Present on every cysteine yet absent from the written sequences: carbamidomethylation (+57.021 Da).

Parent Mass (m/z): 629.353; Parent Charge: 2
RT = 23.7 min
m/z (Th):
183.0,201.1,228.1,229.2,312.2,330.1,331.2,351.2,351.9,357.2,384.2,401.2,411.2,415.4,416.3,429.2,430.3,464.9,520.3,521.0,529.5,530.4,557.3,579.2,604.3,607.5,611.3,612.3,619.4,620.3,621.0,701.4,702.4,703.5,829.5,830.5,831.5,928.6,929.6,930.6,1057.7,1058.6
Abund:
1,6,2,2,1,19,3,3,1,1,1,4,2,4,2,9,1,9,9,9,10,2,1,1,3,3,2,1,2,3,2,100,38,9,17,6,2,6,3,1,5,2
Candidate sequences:
1. TVEVKPGMK[Acetyl]AR, confident
Calculated monoisotopic mass: 1256.6911 Da
Explained intensity: 86%
Bonds covered: 6 of 10
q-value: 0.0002
Source protein: Histone acetyltransferase p300 (EP300, Q09472)
Location: 1332-1342
Order not fixed by the main ion series: T1-V2, G7-M8, K9-R11
Annotation: {"701.4": "y6", "702.4": "y6 iso1", "330.1": "b3", "829.5": "y7", "529.5": "y9(2+)", "429.2": "b4", "520.3": "y9-18(2+)", "464.9": "y8(2+)", "201.1": "b2", "830.5": "y7 iso1", "928.6": "y8", "1057.7": "y9", "415.4": "y7(2+)", "401.2": "a4", "604.3": "y5", "929.6": "y8 iso1", "351.2": "y6(2+)", "620.3": "p-18(2+)", "1058.6": "y9 iso1", "228.1": "y2-18", "416.3": "y3", "411.2": "b4-18", "557.3": "b5", "312.2": "b3-18", "430.3": "b4 iso1"}

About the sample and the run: The protease used was trypsin. Instrument and fragmentation method: LTQ Orbitrap Elite, CID. Fragment m/z values are accurate only to about 0.5.